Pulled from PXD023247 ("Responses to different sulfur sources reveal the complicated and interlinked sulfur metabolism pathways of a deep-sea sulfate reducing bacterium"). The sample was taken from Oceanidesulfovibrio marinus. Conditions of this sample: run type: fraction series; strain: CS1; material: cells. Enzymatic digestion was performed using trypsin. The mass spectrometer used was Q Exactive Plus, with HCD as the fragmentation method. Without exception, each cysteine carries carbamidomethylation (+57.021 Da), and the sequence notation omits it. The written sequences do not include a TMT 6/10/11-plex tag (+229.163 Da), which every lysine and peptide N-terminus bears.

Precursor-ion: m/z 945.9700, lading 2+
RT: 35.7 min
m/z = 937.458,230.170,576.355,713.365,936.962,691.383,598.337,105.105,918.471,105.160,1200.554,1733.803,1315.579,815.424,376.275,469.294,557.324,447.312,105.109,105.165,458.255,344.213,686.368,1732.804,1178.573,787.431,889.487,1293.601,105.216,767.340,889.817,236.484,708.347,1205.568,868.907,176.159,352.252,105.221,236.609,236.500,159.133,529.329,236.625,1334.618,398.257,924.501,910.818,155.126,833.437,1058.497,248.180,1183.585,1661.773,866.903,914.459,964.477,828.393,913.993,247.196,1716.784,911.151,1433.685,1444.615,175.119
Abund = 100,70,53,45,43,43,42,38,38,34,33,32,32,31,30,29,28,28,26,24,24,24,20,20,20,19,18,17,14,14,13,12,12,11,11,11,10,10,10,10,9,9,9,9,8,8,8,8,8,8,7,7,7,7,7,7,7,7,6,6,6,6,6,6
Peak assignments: 376.28 y1, 447.31 y2, 576.36 y3, 691.38 y4, 828.39 y5, 1058.50 y7, 1205.57 y8, 1334.62 y9, 1433.69 y10, 344.21 b1, 458.26 b2, 557.32 b3, 686.37 b4, 833.44 b5, 964.48 b6, 1200.55 b8, 1315.58 b9, 1444.62 b10, 815.42 b5-H2O, 529.33 a3, 936.96 precursor-H2O²⁺, 937.46 precursor-NH3²⁺, 230.17 intact tag
First choice: NNVEFMVDDEAK plus a sodium ion in place of a proton (+21.982 Da), site not determined (0.90)
From protein: Dissimilatory-type sulfite reductase subunit beta (dsrB, A0A6P1ZKV4) | Location: 99-110 | Protein's organism: Oceanidesulfovibrio marinus